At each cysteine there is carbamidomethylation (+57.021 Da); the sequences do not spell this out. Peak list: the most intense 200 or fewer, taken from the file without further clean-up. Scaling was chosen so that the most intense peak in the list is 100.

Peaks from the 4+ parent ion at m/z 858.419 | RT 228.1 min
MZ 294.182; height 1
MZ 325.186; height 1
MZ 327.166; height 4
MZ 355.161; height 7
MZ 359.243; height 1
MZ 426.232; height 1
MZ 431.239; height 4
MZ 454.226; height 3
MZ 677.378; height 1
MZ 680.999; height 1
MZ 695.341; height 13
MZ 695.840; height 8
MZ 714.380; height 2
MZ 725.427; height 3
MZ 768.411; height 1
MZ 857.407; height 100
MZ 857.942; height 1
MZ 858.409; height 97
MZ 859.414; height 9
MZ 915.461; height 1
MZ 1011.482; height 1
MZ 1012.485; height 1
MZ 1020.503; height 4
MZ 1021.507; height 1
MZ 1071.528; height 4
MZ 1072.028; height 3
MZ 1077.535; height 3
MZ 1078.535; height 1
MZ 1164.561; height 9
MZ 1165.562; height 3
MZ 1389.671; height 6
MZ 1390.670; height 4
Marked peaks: 294.182: y2 +FK | 431.239: y3 +H | 677.378: y5 +FV | 1020.503: y8 +DDL | 1077.535: y9 +G | 1164.561: y10 +S | 1389.671: y12 +PQ | 695.341: y12 2+ | 858.409: p 4+ | 327.166: int TPQ | 695.840: y12 2+ 13C | 1021.507: y8 13C | 1078.535: y9 13C | 1165.562: y10 13C | 1390.670: y12 13C
Rank 1: [Gln->pyro-Glu]-QSGTVKWFNDEKGYGFITPQSGDDLFVHFK (uncertain)
Observed mass: 3429.647 Da

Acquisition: organism=Pseudomonas putida KT2440. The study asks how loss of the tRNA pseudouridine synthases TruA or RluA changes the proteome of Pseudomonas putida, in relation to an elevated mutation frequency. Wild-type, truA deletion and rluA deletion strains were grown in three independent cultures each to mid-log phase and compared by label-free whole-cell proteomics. Sample details: strain: PaW85 (KT2440 isogenic); material: whole cells; genotype: wild type; medium: M9 glucose + casamino acids; time: mid-log phase. Enzymatic digestion was performed using trypsin. The mass spectrometer used for acquisition was LTQ Orbitrap XL.